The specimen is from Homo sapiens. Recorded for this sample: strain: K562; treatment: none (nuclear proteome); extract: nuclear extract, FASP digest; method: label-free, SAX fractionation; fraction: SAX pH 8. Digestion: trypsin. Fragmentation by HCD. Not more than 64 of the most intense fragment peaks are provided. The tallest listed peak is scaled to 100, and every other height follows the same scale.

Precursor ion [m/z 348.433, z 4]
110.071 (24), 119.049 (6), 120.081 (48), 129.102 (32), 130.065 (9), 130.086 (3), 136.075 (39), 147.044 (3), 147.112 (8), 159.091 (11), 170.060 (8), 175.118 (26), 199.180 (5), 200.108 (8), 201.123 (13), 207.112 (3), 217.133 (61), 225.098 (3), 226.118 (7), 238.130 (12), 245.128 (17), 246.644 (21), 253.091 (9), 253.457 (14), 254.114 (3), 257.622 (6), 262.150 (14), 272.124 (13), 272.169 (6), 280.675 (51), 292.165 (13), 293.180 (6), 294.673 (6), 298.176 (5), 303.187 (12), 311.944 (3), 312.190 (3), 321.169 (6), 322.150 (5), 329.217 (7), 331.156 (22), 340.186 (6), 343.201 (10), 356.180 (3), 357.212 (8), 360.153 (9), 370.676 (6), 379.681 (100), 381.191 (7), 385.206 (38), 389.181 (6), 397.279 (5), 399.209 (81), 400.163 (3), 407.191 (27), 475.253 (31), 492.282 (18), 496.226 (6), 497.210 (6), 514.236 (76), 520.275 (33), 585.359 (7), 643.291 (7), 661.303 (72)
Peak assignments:
mz,ion
379.681,y6 2+
399.209,y3
514.236,y4
661.303,y5
217.133,internal PF-CO
120.081,imm(F)
136.075,imm(Y)
520.275,b4
407.191,b3
175.118,y1
110.071,imm(H)
331.156,y5 2+
492.282,a4
245.128,internal PF
262.150,y2
253.457,y6 3+
292.165,b2
360.153,internal PFD
253.091,internal DH
200.108,y3 2+
357.212,internal KDI
643.291,y5-H2O
370.676,y6-H2O 2+
257.622,y4 2+
496.226,y4-H2O
497.210,y4-NH3
389.181,b3-H2O
322.150,y5-H2O 2+
400.163,internal FDH
225.098,internal HS
Best match: YKDILPFDHSR
Confidence in the match: very likely
Other contenders: YKN[Deamidated]ILPFDHSR [long shot]
Different peptides fit this precursor.
Modifications: none; Elemental formula: C64H95N17O18; Monoisotopic mass: 1389.7041 Da; Intensity explained: 67%